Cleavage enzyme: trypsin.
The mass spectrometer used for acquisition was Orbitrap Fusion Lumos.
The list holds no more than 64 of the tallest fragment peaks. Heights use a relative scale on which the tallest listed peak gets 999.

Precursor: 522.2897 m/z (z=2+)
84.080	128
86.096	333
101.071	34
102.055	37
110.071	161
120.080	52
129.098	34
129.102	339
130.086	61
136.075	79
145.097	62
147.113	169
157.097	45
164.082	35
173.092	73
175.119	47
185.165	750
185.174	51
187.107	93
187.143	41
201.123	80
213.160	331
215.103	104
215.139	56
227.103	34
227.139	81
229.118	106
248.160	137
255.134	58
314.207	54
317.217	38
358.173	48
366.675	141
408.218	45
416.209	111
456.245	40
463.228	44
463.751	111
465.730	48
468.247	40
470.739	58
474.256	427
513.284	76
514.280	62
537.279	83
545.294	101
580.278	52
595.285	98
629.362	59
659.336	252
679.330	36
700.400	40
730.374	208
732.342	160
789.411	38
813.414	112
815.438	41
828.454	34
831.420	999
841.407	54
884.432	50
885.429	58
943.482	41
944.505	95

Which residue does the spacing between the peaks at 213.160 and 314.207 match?
The match is threonine (T): gap 101.047, residue mass 101.048.

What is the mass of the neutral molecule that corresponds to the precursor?
Computed: 1042.565 Da. Method: (m/z − 1.00728) × 2.

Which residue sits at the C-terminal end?
Lysine (K).

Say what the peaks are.
147.113 is y1 | 248.160 is y2 | 474.256 is y4 | 545.294 is y5 | 659.336 is y6 | 730.374 is y7 | 831.420 is y8 | 416.209 is y8^2 | 944.505 is y9 | 213.160 is b2 | 314.207 is b3 | 129.102 is y1-H2O | 130.086 is y1-NH3 | 456.245 is y4-H2O | 813.414 is y8-H2O | 463.751 is y9-H2O^2 | 185.165 is a2 | 513.284 is precursor-H2O^2 | 145.097 is internal TA-CO | 173.092 is internal TA | 187.143 is internal LT-CO | 215.139 is internal LT | 227.103 is internal PE | 358.173 is internal TANA | 84.080 is K-NH3 immonium | 86.096 is L/I immonium | 102.055 is E immonium

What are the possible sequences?
#1 VLTANAPETK - firm